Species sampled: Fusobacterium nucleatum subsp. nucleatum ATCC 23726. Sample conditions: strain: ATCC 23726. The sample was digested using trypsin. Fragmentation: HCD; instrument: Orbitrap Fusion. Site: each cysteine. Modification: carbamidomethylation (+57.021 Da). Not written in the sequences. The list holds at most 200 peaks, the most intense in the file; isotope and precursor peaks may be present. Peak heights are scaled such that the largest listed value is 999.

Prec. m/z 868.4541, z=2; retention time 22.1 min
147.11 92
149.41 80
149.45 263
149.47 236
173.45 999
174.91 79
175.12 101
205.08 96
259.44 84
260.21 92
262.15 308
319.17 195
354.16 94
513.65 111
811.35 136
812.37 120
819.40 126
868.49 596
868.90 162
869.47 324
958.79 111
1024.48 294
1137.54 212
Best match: VKQDKINVFTEDGSR (fairly confident)
Modified residues: none | Molecular formula: C74H122N22O26 | Calculated monoisotopic mass: 1734.8901 Da | Precursor mass error: +2.1 ppm | Share of listed intensity explained: 25% | Cleavages seen: 6 of 14 | Precursor neutral mass: 1734.894 Da
Annotation:
- y2, 262.15
- y9, 1024.48
- y10, 1137.54
- y3, 319.17
- y7, 811.35
- y1, 175.12